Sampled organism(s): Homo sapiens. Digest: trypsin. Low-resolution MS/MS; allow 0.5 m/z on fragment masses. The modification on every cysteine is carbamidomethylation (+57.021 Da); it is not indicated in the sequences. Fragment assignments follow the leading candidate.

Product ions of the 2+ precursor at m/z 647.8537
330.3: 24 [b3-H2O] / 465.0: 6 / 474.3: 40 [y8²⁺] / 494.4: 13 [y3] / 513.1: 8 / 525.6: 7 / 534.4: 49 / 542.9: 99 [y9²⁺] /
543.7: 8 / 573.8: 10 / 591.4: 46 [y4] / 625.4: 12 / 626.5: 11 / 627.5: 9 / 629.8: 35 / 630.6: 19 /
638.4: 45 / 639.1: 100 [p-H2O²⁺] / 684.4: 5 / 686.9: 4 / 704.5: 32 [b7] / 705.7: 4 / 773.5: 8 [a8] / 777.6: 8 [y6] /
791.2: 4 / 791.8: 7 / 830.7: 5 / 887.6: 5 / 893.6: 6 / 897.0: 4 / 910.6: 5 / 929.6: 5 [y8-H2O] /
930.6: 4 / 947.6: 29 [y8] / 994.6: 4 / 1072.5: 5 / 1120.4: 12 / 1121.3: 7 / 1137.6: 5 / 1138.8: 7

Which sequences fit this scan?
LPHGLGEPYRR, probability 0.98

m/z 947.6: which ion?
It is y8 at m/z 947.6: the last 8 residues (GLGEPYRR), charge 1+.